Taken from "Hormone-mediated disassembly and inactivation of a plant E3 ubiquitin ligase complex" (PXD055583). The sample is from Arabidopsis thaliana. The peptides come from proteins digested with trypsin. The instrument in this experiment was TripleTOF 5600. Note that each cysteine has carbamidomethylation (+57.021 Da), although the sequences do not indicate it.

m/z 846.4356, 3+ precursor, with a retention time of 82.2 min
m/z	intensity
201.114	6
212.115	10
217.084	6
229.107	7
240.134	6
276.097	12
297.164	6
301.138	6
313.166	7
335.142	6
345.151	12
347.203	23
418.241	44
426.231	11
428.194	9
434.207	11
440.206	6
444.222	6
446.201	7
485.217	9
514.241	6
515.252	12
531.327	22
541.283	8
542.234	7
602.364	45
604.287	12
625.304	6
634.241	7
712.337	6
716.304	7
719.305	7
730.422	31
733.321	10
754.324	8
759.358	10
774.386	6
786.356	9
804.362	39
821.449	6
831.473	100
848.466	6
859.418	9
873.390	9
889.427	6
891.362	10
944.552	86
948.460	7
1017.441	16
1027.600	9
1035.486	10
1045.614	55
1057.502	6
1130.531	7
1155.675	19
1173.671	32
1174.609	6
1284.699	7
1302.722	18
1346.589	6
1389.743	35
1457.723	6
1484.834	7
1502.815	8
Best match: VAM[Oxidation]QSAEASGSLSEQTLTQALATAR [high]
PTMs: oxidation on M3 | Molecular formula: C103H177N31O41S | Mass error: +16.2 ppm | Cleavages seen: 16 of 24 | Measured neutral mass: 2536.285 Da
Fragment annotation: 831.473 is y8, 944.552 is y9, 1045.614 is y10, 602.364 is y6, 418.241 is y4, 804.362 is b8, 1389.743 is y13, 1173.671 is y11, 730.422 is y7, 347.203 is y3, 531.327 is y5, 1302.722 is y12, 1017.441 is b11-H2O, 604.287 is b6, 733.321 is b7, 1027.600 is y10-H2O, 428.194 is b4-H2O, 786.356 is b8-H2O, 873.390 is b9-H2O, 1502.815 is y14, 446.201 is b4, 1130.531 is b12-H2O, 716.304 is b7-NH3, 1284.699 is y12-H2O, 1484.834 is y14-H2O, 1346.589 is b14-H2O, 201.114 is y4-NH3^2, 217.084 is internal SE